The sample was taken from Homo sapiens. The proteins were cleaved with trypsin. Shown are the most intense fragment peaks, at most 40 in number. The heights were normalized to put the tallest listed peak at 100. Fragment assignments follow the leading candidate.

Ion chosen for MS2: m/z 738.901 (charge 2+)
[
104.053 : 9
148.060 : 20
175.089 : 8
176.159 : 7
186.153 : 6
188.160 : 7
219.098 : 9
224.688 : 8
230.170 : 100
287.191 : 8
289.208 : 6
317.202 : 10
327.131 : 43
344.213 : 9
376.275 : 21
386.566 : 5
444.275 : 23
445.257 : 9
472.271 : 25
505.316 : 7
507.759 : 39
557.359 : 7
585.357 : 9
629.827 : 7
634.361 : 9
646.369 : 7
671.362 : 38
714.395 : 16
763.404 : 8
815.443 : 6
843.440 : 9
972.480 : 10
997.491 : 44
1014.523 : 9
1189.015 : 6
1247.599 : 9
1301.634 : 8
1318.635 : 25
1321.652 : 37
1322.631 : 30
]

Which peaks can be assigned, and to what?
376.275: y1 | 505.316: y2 | 634.361: y3 | 763.404: y4 | 287.191: b1 | 344.213: b2 | 472.271: b3 | 585.357: b4 | 714.395: b5 | 843.440: b6 | 972.480: b7 | 444.275: a3 | 557.359: a4 | 815.443: a6 | 230.170: tag ion

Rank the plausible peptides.
(tmt)-GGQLEEEEK(tmt) (0.99)